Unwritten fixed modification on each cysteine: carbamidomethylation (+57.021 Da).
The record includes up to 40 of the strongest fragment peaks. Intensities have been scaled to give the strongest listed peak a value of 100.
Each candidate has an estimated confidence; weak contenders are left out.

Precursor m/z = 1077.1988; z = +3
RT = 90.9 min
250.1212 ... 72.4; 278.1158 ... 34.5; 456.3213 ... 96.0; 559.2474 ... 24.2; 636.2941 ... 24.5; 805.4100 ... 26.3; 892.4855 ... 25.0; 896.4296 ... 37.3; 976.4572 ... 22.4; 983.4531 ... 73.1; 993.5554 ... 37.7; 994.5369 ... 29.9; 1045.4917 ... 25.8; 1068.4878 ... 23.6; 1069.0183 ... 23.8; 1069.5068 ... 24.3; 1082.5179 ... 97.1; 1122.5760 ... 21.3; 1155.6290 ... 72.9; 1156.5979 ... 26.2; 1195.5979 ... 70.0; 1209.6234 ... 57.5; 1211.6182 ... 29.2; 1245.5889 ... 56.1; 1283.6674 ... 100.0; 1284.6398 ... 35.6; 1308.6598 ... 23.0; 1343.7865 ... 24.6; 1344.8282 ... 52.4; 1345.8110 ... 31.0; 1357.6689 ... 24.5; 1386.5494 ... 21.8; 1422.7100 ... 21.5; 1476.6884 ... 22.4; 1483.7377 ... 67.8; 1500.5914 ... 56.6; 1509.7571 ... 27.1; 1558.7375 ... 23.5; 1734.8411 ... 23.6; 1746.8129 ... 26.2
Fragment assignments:
456.3213: y4
892.4855: y8
993.5554: y9
1122.5760: y10
1209.6234: y11
1558.7375: y14
1746.8129: y16
1476.6884: y27^2
278.1158: b2
250.1212: a2
Peptide matches:
#1 NYSEGLTMHTHIVSTSN[Deamidated]FSETSAFMPVLK | 50%
#2 NYSEGLTMHTHIVSTSNFSETSAFMPVLK with an M+1 precursor | 25%
A deamidated peptide is hard to tell from a heavier isotope of the unmodified one.
Precursor neutral mass: 3228.575 Da

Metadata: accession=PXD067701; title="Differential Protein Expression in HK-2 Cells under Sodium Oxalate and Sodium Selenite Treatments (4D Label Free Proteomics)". Species of origin: Homo sapiens. Sample details: strain: HK-2; material: cells. Protease: trypsin. Peptides were fragmented with HCD and the spectra were recorded on Q Exactive.